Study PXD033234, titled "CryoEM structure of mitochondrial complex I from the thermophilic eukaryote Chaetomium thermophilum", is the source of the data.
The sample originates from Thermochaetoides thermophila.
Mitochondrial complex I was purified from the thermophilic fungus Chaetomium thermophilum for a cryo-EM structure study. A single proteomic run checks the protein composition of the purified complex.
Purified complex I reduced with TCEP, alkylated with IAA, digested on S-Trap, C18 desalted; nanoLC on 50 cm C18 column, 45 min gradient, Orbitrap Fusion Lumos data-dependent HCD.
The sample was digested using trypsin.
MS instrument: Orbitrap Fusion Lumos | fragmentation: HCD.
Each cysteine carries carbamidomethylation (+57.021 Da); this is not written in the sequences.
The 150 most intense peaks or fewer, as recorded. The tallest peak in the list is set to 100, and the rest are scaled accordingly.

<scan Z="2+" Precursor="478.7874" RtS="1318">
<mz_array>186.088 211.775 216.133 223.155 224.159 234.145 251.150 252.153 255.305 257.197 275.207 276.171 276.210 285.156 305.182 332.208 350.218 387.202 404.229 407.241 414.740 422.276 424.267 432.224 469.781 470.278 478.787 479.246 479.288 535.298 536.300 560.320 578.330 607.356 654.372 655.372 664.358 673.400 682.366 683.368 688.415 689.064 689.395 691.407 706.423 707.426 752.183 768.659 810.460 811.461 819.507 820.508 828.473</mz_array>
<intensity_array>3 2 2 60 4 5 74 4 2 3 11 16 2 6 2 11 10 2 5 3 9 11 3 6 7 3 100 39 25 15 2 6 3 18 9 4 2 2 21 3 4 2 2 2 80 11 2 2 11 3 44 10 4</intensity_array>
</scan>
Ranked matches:
- HLVGQFKK	0.99
PTMs: none
Molecular formula: C45H73N13O10
Theoretical neutral mass: 955.5603 Da
Intensity explained: 87%
Cleavages seen: 7 of 7
Order taken from the database: none
Explained peaks: 478.787 is precursor++, 706.423 is y6+, 251.150 is b2+, 223.155 is a2+, 819.507 is y7+, 479.288 is precursor++ 13C, 682.366 is b6+, 607.356 is y5+, 276.171 is internal FK, 535.298 is b5+, 332.208 is b3-H2O+, 810.460 is b7+, 275.207 is y2+, 707.426 is y6+ 13C, 422.276 is y3+, 350.218 is b3+, 820.508 is y7+ 13C, 654.372 is a6+, 469.781 is precursor-H2O++, 285.156 is internal VGQ, 432.224 is internal VGQF, 404.229 is internal QFK, 252.153 is b2+ 13C, 655.372 is a6+ 13C, 224.159 is a2+ 13C, 186.088 is internal GQ, 811.461 is b7+ 13C, 257.197 is y2-H2O+, 407.241 is b4+, 683.368 is b6+ 13C, 470.278 is precursor-H2O++ 13C, 689.395 is y6-NH3+, 536.300 is b5+ 13C, 664.358 is b6-H2O+, 276.210 is y2+ 13C